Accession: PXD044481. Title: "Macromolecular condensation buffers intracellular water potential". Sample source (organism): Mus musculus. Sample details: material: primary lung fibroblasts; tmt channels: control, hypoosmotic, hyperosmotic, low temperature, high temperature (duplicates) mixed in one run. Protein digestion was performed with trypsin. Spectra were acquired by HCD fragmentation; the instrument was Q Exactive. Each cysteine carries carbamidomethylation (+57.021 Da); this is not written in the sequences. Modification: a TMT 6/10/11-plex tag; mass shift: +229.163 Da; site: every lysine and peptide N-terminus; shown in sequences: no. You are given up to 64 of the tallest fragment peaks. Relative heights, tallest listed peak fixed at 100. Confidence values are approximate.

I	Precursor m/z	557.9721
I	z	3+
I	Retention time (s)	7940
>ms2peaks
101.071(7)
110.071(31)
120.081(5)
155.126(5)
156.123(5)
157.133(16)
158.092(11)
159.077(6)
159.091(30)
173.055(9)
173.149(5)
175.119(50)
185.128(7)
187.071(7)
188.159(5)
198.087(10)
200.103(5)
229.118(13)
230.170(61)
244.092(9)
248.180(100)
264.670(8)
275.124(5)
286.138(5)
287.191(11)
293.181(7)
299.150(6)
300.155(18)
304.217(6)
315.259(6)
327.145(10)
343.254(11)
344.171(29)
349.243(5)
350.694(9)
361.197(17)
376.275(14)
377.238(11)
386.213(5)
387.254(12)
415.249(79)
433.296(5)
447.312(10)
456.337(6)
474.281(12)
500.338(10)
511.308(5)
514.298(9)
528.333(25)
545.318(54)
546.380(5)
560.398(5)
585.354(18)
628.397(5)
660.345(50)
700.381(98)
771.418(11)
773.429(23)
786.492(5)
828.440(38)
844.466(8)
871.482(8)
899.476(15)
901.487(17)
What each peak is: b5 700.38; b2 415.25; whole tag 230.17; y4 545.32; y1 175.12; y5 660.35; b7 828.44; imm W 159.09; y2-NH3 344.17; b3 528.33; y6 773.43; internal ALD 300.16; b4 585.35; y8 901.49; y2 361.20; internal AL-CO 157.13; b8 899.48; internal LD 229.12; y3 474.28; a2 387.25; b1 287.19; b6 771.42; y1-NH3 158.09; a3 500.34; internal GDA 244.09; internal GD 173.06; a8 871.48; y7 844.47; imm Q 101.07; internal DA 187.07; internal AL 185.13; internal DA-CO 159.08; internal AGA 200.10; b3-NH3 511.31; internal LGD 286.14
What it could be:
* GQLGDAGALDAIWR (0.99)
Modifications: only the fixed ones
Chemical formula: C71[13C]4H119N20[15N]O22
Bond coverage: 13 of 13
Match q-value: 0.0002
Protein: Tyrosine-protein phosphatase non-receptor type 23 (Ptpn23, Q6PB44)
Residues: 1239-1252
Measured neutral mass: 1670.894 Da